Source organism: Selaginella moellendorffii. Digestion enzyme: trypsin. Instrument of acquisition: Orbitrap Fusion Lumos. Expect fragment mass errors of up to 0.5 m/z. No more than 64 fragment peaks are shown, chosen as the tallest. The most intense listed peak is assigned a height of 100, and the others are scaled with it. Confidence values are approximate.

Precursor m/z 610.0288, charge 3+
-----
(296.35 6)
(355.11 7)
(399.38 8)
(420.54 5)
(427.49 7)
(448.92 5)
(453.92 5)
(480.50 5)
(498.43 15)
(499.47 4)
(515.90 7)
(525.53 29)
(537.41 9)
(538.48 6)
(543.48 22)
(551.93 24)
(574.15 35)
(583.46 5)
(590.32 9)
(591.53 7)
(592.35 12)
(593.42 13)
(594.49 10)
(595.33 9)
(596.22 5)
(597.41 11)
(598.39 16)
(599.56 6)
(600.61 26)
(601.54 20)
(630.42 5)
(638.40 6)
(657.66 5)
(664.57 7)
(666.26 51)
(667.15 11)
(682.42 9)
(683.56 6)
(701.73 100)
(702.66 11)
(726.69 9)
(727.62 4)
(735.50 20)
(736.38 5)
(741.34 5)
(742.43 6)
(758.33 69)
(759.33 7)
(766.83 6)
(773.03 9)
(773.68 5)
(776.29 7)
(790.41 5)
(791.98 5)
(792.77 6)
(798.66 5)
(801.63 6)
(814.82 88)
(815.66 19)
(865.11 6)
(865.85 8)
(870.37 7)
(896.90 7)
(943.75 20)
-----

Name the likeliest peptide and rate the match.
1. VTLLAIAPHWLPMPLR (0.99)

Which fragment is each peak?
ion	m/z
b4	427.49
b5 or y4-H2O	498.43
y8^2+	525.53
b10^2+	551.93
y9^2+	574.15
b6-H2O	593.42
y11^2+	666.26
b7	682.42
y12^2+	701.73
y13^2+	758.33
y14^2+	814.82
y15^2+	865.11

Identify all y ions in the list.
y8, y9, y11, y12, y13, y14 and y15.

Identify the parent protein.
protein-disulfide reductase (SELMODRAFT_440252, D8RAI0), residues 30 to 45.

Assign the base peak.
m/z 701.73 is assigned as y12^2+, that is, the last 12 residues (AIAPHWLPMPLR), charge 2+.

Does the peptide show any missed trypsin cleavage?
None were missed.